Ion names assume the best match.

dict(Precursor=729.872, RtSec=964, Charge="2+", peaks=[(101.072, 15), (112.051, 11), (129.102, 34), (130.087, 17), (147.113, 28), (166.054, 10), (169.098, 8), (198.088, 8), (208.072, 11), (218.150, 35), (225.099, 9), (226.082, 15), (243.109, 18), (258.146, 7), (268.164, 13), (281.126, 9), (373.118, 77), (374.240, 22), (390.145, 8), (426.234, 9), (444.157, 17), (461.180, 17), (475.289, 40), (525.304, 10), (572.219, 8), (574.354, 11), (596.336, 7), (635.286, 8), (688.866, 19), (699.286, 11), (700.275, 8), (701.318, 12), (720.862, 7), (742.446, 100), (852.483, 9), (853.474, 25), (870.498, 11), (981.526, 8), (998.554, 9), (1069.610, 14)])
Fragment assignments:
147.113  y1
218.150  y2
374.240  y4
475.289  y5
574.354  y6
742.446  y8
870.498  y9
998.554  y10
1069.610  y11
243.109  b2
390.145  b3
461.180  b4
129.102  y1-H2O
130.087  y1-NH3
852.483  y9-H2O
853.474  y9-NH3
981.526  y10-NH3
225.099  b2-H2O
226.082  b2-NH3
373.118  b3-NH3
444.157  b4-NH3
572.219  b5-NH3
699.286  b6-H2O
700.275  b6-NH3
101.072  a1
720.862  precursor-H2O++
169.098  internal PA
258.146  internal VTG
268.164  internal PAV
426.234  internal PAVTG
525.304  internal PAVTGV
Suggested sequence: QNM(ox)AQQPAVTGVAK
Estimated probability: 99%
PTMs: oxidation on M3
Intensity explained: 87%
Bond coverage: 10 of 13

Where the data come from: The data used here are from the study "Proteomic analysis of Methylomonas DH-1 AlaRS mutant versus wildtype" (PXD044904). Sample organism: Methylomonas sp. The sample: strain: DH-1; material: cells; medium: nitrate mineral salts medium with 20% methane. The protein sample was treated with trypsin for digestion. Fragmentation: HCD; instrument: Q Exactive Plus.